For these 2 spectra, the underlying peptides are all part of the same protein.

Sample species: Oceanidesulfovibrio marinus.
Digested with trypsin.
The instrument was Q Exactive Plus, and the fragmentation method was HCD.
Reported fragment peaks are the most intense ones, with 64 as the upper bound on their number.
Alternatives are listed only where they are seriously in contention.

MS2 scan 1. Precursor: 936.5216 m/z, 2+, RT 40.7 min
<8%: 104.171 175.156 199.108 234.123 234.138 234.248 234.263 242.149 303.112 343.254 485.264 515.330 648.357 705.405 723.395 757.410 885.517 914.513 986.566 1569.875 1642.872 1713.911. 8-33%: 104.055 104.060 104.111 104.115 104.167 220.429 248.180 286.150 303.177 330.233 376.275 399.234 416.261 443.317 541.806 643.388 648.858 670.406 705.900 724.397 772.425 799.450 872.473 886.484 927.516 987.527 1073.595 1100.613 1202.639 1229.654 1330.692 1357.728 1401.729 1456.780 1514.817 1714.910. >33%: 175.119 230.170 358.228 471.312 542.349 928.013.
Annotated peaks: 358.228 -> b1, 230.170 -> tag ion, 471.312 -> b2, 175.119 -> y1, 928.013 -> prec-NH3 2+, 542.349 -> b3, 799.450 -> b5, 643.388 -> y5, 1401.729 -> y12, 1514.817 -> y13, 927.516 -> prec-H2O 2+, 330.233 -> a1, 670.406 -> b4, 1073.595 -> y9, 1229.654 -> b9, 1330.692 -> y11, 416.261 -> y3, 1202.639 -> y10, 303.177 -> y2, 987.527 -> b7, 1100.613 -> b8, 286.150 -> y2-NH3, 1456.780 -> b11, 772.425 -> y6, 443.317 -> a2, 886.484 -> b6, 399.234 -> y3-NH3, 986.566 -> y8, 515.330 -> y4, 885.517 -> y7, 1569.875 -> b12, 242.149 -> int(LQ)
Sequence: (tmt)-QLAQESTIEQVLQR
Match probability: 0.99

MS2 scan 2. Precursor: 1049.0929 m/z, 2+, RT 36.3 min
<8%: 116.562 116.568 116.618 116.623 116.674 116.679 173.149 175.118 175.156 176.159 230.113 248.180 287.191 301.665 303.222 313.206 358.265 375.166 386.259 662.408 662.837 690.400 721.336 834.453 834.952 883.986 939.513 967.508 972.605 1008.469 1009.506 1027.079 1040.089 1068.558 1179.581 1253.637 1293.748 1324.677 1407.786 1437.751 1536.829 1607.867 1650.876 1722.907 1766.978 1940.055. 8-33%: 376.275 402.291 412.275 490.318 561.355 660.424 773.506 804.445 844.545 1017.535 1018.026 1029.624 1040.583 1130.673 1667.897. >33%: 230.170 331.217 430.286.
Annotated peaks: 430.286 -> b2, 331.217 -> b1, 230.170 -> tag ion, 561.355 -> y3, 1667.897 -> y13, 1040.583 -> prec-NH3 2+, 402.291 -> a2, 660.424 -> y4, 376.275 -> y1, 490.318 -> y2, 412.275 -> b2-H2O, 1029.624 -> y8, 804.445 -> b5, 773.506 -> y5, 844.545 -> y6, 1130.673 -> y9, 967.508 -> b6, 1040.089 -> prec-H2O 2+, 690.400 -> b4, 834.952 -> y13 2+ iso1, 1293.748 -> y10, 1536.829 -> b12, 1437.751 -> b11, 1324.677 -> b10, 303.222 -> a1, 834.453 -> y13 2+, 1253.637 -> b9, 375.166 -> int(PYN), 1068.558 -> b7, 1407.786 -> y11, 1766.978 -> y14, 1650.876 -> y13-NH3, 1607.867 -> b13, 883.986 -> y14 2+, 939.513 -> a6, 662.408 -> a4, 358.265 -> y1-H2O, 972.605 -> y7
Sequence: (tmt)-TVPYNYTGQAIVANK(tmt)
Match probability: 0.99

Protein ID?
Amino acid ABC transporter substrate-binding protein (DQK91_17565, A0A6P1ZCS0).

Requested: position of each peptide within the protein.
QLAQESTIEQVLQR (32-45), TVPYNYTGQAIVANK (125-139).

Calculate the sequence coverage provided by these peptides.
10% of the protein: 29 of 277 residues.